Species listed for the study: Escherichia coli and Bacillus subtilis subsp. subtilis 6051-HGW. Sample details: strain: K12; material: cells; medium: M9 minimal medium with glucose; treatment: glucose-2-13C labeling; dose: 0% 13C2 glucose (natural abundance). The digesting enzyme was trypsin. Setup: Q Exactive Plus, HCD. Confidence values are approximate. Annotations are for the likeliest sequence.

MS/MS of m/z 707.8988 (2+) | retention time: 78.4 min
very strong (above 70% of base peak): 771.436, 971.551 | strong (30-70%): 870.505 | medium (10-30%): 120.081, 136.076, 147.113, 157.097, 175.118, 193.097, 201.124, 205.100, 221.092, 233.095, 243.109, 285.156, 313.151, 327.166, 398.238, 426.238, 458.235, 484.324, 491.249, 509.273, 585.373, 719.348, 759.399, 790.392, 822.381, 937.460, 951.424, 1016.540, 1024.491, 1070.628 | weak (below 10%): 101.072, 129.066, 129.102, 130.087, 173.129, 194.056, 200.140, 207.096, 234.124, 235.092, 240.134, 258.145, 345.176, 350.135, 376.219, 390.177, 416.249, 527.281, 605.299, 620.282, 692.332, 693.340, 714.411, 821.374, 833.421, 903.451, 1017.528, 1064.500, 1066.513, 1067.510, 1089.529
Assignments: y1 +R = 175.118, y4 +PVI = 484.324, y5 +T = 585.373, y6 +E = 714.411, y7 +G = 771.436, y8 +V = 870.505, y9 +T = 971.551, y10 +V = 1070.628, b2 +LS = 201.124, b3 +G = 258.145, b4 +S = 345.176, b3-H2O = 240.134, b4-H2O = 327.166, b5-H2O = 426.238, b6-H2O = 527.281, a2 = 173.129
Possible sequences:
  LSGSVTVGETPVIR (99%)
Mods: none; Molecular formula: C61H107N17O21; Monoisotopic mass: 1413.7827 Da; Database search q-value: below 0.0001; Protein: PTS system glucose-specific EIIA component (crr, P69783); Organism: Escherichia coli; Residues the ladder does not order: L1-S2, P11-I13
Likely interfering peptide: GYELEESFPADR/2 at m/z 706.82, with b2 = 221.092, b3 = 350.135, y4 = 458.235, y6 = 692.332, y7 = 821.374